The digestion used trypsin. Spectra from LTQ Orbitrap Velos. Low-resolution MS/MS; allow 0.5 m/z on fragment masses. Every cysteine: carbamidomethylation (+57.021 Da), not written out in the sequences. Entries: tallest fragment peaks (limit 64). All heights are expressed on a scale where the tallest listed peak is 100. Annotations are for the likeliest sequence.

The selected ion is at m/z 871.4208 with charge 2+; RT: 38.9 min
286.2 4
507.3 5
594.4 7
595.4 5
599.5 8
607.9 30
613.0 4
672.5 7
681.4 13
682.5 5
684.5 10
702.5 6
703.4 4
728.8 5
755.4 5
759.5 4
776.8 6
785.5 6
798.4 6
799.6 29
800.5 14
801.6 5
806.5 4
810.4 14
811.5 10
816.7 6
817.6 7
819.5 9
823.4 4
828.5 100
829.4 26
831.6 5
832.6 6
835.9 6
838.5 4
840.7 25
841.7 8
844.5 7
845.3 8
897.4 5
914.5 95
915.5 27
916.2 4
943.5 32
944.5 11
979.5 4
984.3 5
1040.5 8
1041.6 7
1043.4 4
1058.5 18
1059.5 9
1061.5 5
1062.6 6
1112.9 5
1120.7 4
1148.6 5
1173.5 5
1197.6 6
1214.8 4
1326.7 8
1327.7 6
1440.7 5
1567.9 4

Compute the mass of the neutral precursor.
1740.827 Da; that is (m/z − 1.00728) times 2.

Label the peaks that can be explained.
* 828.5 = y8+
* 914.5 = b8+
* 943.5 = y9+
* 607.9 = y11++
* 799.6 = b7+
* 915.5 = b8+ M+1
* 829.4 = y8+ M+1
* 1058.5 = y10+
* 800.5 = b7+ M+1
* 681.4 = y7+
* 944.5 = y9+ M+1
* 684.5 = b6+
* 1059.5 = y10+ M+1
* 1040.5 = y10-H2O+
* 1326.7 = y12-NH3+
* 594.4 = y6+
* 672.5 = y12++
* 785.5 = y14++
* 1327.7 = y12-NH3+ M+1
* 1197.6 = y11-NH3+
* 507.3 = y5+
* 1061.5 = b9+
* 682.5 = y7+ M+1
* 897.4 = b8-NH3+
* 1148.6 = b10+
* 1567.9 = b15+
* 286.2 = b3+
* 1120.7 = a10+

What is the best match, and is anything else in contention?
  TALLERDDFSSGTSSR [firm, 99%]

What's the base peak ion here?
The peak at m/z 828.5 is y8+: the last 8 residues (FSSGTSSR), charge 1+.